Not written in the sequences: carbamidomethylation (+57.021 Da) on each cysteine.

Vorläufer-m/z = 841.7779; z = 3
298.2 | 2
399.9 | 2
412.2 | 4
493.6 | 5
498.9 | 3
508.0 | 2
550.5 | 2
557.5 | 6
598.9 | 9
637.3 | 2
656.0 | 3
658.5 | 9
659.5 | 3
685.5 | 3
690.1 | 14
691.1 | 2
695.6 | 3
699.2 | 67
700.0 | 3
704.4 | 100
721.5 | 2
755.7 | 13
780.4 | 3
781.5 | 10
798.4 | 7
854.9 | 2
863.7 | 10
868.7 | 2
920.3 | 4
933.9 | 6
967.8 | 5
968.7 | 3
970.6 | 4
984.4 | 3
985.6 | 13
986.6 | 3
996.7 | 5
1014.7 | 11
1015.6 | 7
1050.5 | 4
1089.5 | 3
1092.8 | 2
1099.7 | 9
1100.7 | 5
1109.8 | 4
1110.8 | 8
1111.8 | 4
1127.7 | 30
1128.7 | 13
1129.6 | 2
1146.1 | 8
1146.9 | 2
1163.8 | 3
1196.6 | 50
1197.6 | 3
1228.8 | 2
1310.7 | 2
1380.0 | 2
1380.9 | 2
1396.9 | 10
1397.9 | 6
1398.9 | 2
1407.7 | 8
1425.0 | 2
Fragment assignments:
550.5: y10^2
557.5: y5
658.5: y6
659.5: y6 13C
685.5: b6
690.1: y13-18^2
699.2: y13^2
755.7: y14^2
780.4: b7-18
781.5: b7-17
798.4: b7
863.7: y16^2
985.6: y9
1014.7: b9
1015.6: b9 13C
1099.7: y10
1100.7: y10 13C
1127.7: b10
1128.7: b10 13C
1228.8: y11
1396.9: y13
1397.9: y13 13C
1407.7: b13-17
1425.0: b13
Possible peptides:
#1 QSEILNISEIPAENPTETPIISK 0.90
PTMs: none | Elemental formula: C110H183N27O40 | Precursor mass error: +0.1 ppm | Explained intensity: 49% | Backbone bonds with an ion: 9 of 22 | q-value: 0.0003 | Taxon: Mesomycoplasma hyopneumoniae | Order not fixed by the main ion series: Q1-N6, S8-E9, P11-A12, P15-E17, P19-K23

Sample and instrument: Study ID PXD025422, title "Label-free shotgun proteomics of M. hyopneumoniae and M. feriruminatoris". Species listed for the study: Mesomycoplasma hyopneumoniae 232 and Mycoplasma feriruminatoris. Whole-proteome label-free shotgun comparison of a slow-growing mycoplasma (M. hyopneumoniae) and a fast-growing one (M. feriruminatoris) to study proteome features linked to growth rate. Cells of each species were grown in their own medium, lysed with urea or SDS buffer, with two biological replicates per condition and species. Proteins were cut into peptides with trypsin. The instrument was LTQ Orbitrap Velos, and the fragmentation method was CID. Expect fragment mass errors of up to 0.5 m/z.